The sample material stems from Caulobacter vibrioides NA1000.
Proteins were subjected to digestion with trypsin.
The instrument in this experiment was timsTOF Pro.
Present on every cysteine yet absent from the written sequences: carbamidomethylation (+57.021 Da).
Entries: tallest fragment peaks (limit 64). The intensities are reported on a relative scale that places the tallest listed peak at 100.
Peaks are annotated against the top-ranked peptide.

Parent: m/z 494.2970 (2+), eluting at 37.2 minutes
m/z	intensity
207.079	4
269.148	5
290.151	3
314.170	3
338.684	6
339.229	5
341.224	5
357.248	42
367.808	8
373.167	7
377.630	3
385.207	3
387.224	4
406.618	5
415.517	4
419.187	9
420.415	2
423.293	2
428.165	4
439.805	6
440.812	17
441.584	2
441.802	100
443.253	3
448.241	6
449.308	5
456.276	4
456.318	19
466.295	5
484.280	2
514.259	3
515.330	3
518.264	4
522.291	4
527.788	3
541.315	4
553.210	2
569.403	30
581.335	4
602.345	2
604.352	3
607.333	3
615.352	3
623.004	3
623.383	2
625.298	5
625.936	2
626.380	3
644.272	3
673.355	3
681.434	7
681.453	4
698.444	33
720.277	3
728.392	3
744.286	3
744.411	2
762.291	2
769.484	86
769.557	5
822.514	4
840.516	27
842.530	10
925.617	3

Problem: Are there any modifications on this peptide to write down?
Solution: No.

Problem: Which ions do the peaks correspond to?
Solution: 357.25 (y(3)+), 456.32 (y(4)+), 569.40 (y(5)+), 698.44 (y(6)+), 769.48 (y(7)+), 840.52 (y(8)+), 290.15 (b(3)+), 419.19 (b(4)+), 728.39 (b(7)+), 822.51 (y(8)-H2O+), 514.26 (b(5)-H2O+), 314.17 (internal-AEI), 385.21 (internal-AAEI), 423.29 (internal-IVPI)

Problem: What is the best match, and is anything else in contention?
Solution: FAAEIVPIK 99%